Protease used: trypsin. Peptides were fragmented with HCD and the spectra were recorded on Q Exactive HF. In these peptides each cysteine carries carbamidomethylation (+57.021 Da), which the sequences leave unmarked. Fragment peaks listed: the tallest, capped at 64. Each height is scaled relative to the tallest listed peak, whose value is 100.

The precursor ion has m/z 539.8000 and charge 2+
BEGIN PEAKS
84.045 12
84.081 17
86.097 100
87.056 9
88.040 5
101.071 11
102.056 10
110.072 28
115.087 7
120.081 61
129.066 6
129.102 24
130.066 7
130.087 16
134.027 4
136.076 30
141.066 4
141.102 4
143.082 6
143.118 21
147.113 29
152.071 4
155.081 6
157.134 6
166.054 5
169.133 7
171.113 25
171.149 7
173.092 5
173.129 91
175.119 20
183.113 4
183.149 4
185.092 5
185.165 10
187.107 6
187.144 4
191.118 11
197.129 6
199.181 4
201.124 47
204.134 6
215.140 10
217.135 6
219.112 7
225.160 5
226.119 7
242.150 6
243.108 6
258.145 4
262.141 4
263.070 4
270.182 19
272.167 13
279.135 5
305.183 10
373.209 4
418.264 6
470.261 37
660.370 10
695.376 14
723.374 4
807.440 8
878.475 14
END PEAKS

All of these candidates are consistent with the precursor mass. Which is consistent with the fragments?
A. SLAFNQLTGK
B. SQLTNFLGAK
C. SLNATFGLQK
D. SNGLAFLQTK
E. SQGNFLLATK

Option A: SLAFNQLTGK.

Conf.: firm
Peaks accounted for:
84.05 → Q-NH3 immonium
84.08 → K-NH3 immonium
86.10 → L/I immonium
87.06 → N immonium
101.07 → Q immonium
120.08 → F immonium
129.10 → y1-H2O
130.09 → y1-NH3
147.11 → y1
173.13 → a2
183.11 → b2-H2O
187.11 → y2-NH3
187.14 → int LT-CO
191.12 → int AF-CO
197.13 → int LT-H2O
201.12 → b2
204.13 → y2
215.14 → int LT
219.11 → int AF
242.15 → int QL
243.11 → int NQ
305.18 → y3
418.26 → y4
660.37 → y6
807.44 → y7
878.48 → y8